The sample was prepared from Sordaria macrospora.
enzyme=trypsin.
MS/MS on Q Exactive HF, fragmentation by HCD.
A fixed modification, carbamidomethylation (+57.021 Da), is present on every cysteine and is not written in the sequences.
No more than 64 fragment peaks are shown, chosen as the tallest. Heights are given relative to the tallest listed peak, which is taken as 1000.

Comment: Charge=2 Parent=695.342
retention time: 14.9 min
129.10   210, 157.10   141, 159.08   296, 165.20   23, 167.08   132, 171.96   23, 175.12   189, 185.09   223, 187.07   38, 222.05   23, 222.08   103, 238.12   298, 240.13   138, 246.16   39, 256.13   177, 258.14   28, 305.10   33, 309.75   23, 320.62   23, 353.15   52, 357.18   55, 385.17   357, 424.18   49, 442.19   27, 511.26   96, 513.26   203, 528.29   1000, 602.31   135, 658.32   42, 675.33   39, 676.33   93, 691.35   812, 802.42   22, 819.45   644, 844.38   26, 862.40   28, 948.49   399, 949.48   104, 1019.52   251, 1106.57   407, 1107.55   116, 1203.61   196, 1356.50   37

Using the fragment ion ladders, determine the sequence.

Neutral mass 1388.669 Da (precursor m/z 695.342, 2+).

We read the y series from the C-terminus, starting from water plus a proton (19.018):
y1 175.12: +156.10 = R
y2 246.16: +71.04 = A
y ion 528.29: +282.13 = residues not identified by this step
y ion 691.35: +163.06 = Y
y ion 819.45: +128.10 = K
y ion 948.49: +129.04 = E
y ion 1019.52: +71.03 = A
y ion 1106.57: +87.05 = S
y ion 1203.61: +97.04 = P
The last y ion falls 186.07 short of MH+, which corresponds to possibly W, or A + D, or E + G

b-ion ladder, read starting at the N-terminus, from a single proton (1.007):
b ion 187.07: +186.06 = possibly W, or A + D, or E + G
b ion 442.19: +255.12 = residues not identified by this step
b ion 862.40: +420.21 = residues not identified by this step

Result: <gap 186.06>PSAEKY<gap 282.13>AR, incomplete where a mass is shown.

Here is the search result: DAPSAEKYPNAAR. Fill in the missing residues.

DA accounts for the 186.06 gap (calc. 186.064).
PNA accounts for the 282.13 gap (calc. 282.133).
Peptide mass: 1388.668 Da (calculated).

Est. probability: 99%
Assignments: 157.10 (internal PS-CO); 159.08 (a2); 167.08 (internal PS-H2O); 175.12 (y1); 185.09 (internal PS); 187.07 (b2); 246.16 (y2); 256.13 (a3); 353.15 (b4-H2O); 385.17 (internal PSAE); 424.18 (b5-H2O); 442.19 (b5); 511.26 (y5-NH3); 513.26 (internal PSAEK); 528.29 (y5); 602.31 (y11++); 676.33 (internal PSAEKY); 691.35 (y6); 802.42 (y7-NH3); 819.45 (y7); 844.38 (b8-H2O); 862.40 (b8); 948.49 (y8); 1019.52 (y9); 1106.57 (y10); 1203.61 (y11)